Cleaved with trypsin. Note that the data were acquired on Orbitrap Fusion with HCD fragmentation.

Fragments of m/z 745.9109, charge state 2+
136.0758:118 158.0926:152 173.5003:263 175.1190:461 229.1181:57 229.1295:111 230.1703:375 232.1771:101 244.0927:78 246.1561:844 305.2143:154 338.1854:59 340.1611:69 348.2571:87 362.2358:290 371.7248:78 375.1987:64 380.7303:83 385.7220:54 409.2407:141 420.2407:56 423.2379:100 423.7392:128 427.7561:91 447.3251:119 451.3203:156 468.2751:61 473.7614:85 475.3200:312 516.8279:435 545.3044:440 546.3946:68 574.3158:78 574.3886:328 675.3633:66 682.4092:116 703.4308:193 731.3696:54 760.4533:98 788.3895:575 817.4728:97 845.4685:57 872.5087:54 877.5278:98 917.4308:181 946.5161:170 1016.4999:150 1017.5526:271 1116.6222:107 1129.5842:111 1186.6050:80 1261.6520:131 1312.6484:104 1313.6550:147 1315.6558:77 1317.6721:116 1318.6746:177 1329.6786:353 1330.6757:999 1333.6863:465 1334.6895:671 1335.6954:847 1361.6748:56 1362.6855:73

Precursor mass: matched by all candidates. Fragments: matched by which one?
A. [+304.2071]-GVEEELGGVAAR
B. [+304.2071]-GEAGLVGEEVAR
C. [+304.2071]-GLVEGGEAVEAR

The answer is C. Tally of matched b and y ions: 4 for A, 5 for B and 18 for C.

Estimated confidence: 0.99
Peaks accounted for: 158.0926 [y_1-NH3]; 175.1190 [y_1]; 229.1181 [VE internal]; 229.1295 [y_2-NH3]; 244.0927 [EGG internal]; 246.1561 [y_2]; 305.2143 [intact tag]; 362.2358 [b_1]; 375.1987 [y_3]; 447.3251 [a_2]; 475.3200 [b_2]; 545.3044 [y_5]; 546.3946 [a_3]; 574.3886 [b_3]; 703.4308 [b_4]; 731.3696 [y_7]; 760.4533 [b_5]; 788.3895 [y_8]; 817.4728 [b_6]; 917.4308 [y_9]; 946.5161 [b_7]; 1016.4999 [y_10]; 1017.5526 [b_8]; 1116.6222 [b_9]; 1129.5842 [y_11]